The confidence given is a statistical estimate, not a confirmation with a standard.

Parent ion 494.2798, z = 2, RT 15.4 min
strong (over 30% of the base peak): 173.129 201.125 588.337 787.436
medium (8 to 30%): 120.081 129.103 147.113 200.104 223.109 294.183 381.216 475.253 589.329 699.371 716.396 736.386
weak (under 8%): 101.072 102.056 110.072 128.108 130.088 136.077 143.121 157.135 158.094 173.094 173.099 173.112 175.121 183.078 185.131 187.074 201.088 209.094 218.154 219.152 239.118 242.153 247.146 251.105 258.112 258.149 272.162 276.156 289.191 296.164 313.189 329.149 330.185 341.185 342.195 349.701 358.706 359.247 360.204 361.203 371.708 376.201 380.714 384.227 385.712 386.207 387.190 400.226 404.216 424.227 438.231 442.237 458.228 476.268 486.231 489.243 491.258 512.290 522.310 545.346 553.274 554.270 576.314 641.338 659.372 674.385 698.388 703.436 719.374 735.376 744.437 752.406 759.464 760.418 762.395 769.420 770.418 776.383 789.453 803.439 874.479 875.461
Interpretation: SLAQLAQEK - 99%
Modified residues: none | Calculated mass: 986.5397 Da | Intensity explained: 66% | Cleavages seen: 7 of 8 | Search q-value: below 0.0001
Peak identities: 101.072 (Imm-Q) | 102.056 (Imm-E) | 129.103 (y1-H2O) | 130.088 (y1-NH3) | 147.113 (y1) | 157.135 (internal-LA-CO) | 173.129 (a2) | 185.131 (internal-LA) | 200.104 (internal-AQ) | 201.125 (b2) | 242.153 (internal-QL) | 258.112 (internal-QE) | 258.149 (y2-H2O) | 272.162 (b3) | 276.156 (y2) | 313.189 (internal-LAQ) | 329.149 (internal-AQE) | 349.701 (y6-H2O++) | 358.706 (y6++) | 384.227 (internal-AQLA) | 385.712 (y7-NH3++) | 386.207 (y3-H2O) | 387.190 (y3-NH3) | 400.226 (b4) | 404.216 (y3) | 458.228 (y4-NH3) | 475.253 (y4) | 588.337 (y5) | 698.388 (y6-H2O) | 699.371 (y6-NH3) | 716.396 (y6) | 769.420 (y7-H2O) | 770.418 (y7-NH3) | 787.436 (y7)

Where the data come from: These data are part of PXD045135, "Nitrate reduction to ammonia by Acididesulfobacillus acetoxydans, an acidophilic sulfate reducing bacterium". The sample was prepared from Acididesulfobacillus acetoxydans. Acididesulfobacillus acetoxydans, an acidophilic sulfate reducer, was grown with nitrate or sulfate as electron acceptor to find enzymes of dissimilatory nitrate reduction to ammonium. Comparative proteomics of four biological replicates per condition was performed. Experimental condition: strain: DSM 29876; material: cells; medium: anoxic basal medium with glycerol and yeast extract; time: mid-exponential phase; treatment: nitrate as electron acceptor (20 mM nitrate). Proteins were proteolysed with trypsin. The peptide ions were fragmented by HCD; the mass spectrometer was Orbitrap Exploris 480.